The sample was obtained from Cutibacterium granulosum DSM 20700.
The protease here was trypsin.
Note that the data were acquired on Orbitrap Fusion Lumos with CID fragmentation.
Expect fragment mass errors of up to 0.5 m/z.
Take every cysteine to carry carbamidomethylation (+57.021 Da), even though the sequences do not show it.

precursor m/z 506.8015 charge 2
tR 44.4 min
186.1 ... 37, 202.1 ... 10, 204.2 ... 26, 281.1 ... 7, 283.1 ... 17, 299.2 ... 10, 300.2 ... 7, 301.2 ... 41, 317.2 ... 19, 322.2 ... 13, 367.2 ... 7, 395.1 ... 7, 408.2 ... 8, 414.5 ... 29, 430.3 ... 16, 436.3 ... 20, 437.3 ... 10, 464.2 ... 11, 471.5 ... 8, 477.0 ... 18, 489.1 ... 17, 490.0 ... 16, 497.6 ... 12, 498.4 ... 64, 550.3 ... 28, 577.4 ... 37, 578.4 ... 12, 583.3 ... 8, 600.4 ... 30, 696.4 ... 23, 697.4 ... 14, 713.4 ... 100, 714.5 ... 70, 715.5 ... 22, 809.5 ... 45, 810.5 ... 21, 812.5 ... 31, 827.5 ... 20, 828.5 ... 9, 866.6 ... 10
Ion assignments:
ion	m/z
y6	714.5
b7	809.5
b2	186.1
y5	577.4
y7++	414.5
y2	204.2
b6	696.4
y6 13C	715.5
b4	436.3
y7	827.5
y3	317.2
y4	430.3
y5 13C	578.4
b8	866.6
b3	299.2
y7 13C	828.5
b5	583.3
y8++	471.5
a4	408.2
b3-H2O	281.1
Ranked matches:
1. ANLHFLIGK - secure
Error: +1.9 ppm
Explained intensity: 48%
Backbone bonds with an ion: 8 of 8
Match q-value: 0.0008
Protein match: Large ribosomal subunit protein uL1 (rplA, U1GDZ8)
Position in protein: 168-176
Cleavage: one end was not made by the enzyme